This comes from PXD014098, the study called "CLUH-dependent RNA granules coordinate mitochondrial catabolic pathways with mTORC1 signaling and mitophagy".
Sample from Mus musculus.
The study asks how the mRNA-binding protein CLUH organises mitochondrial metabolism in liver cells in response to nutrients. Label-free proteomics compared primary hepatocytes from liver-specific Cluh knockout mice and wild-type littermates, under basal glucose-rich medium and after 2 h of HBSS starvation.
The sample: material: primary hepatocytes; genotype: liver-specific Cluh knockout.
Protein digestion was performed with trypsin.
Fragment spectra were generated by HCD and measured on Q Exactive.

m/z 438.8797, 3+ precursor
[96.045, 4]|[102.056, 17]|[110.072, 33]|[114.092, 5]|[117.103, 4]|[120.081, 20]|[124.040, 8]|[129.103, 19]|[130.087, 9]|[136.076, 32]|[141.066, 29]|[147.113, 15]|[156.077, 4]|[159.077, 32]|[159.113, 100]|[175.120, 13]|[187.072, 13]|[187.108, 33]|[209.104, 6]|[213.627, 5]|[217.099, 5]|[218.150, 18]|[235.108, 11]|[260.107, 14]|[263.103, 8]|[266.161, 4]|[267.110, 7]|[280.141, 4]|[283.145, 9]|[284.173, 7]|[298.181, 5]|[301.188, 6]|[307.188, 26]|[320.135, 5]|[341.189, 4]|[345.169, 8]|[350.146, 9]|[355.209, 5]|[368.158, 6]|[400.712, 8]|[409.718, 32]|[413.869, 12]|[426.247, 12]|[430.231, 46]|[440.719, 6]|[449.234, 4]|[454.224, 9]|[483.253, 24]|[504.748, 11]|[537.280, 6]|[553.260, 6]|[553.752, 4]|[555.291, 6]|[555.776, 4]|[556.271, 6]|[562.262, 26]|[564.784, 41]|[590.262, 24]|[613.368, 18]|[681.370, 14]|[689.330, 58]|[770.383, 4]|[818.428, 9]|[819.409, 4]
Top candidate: GEYFHSRQYK, probability 99%
PTMs: none
Chemical formula: C60H83N17O17
Theoretical neutral mass: 1313.6153 Da
Bonds covered: 5 of 9
Protein: Flavin-containing monooxygenase 1 (Fmo1, P50285)
Protein positions: 168-177
Species: Mus musculus
Order not fixed by the main ion series: G1-E2, S6-Y9
Peak annotations:
mz,ion
102.056,imm(E)
110.072,imm(H)
120.081,imm(F)
129.103,y1-H2O
130.087,y1-NH3
136.076,imm(Y)
147.113,y1
159.077,a2
187.072,b2
341.189,y5^2
400.712,y6-H2O^2
409.718,y6^2
483.253,y7^2
555.776,y8-H2O^2
556.271,y8-NH3^2
564.784,y8^2
681.370,y5
818.428,y6